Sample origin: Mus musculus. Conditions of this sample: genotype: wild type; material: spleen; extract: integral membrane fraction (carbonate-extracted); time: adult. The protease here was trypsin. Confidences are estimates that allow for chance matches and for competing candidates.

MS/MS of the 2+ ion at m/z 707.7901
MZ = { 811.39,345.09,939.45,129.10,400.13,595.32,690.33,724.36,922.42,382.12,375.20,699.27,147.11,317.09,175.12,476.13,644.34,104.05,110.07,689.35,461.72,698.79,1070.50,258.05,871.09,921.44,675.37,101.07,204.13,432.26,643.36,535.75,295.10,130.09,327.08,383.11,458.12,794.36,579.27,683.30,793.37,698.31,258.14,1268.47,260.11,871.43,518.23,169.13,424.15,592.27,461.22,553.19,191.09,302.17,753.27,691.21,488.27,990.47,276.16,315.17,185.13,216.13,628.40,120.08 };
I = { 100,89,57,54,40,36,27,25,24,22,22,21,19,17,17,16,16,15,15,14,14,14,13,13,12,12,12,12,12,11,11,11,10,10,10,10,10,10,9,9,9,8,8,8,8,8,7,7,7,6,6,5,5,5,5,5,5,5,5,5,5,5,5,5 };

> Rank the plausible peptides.
C(cam)N(-nh3)SMQSEYREK
Match probability: 0.90
Also possible: nothing close

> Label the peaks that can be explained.
811.39 y6, 345.09 b3, 939.45 y7, 129.10 y1-H2O, 595.32 y4, 724.36 y5, 922.42 y7-NH3, 699.27 prec-NH3++, 147.11 y1, 317.09 a3, 476.13 b4, 104.05 M immonium, 461.72 y7-NH3++, 698.79 prec-H2O++, 1070.50 y8, 258.05 b2, 921.44 y7-H2O, 101.07 Q immonium, 432.26 y3, 535.75 y8++, 130.09 y1-NH3, 327.08 b3-H2O, 458.12 b4-H2O, 794.36 y6-NH3, 579.27 y9++, 793.37 y6-H2O, 258.14 y2-H2O, 1268.47 b10, 260.11 int MQ, 461.22 y7-H2O++, 691.21 b6, 276.16 y2

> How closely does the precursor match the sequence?
Calc. m/z 707.7899, error +0.2 ppm.

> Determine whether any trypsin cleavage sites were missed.
1 in total, after R9.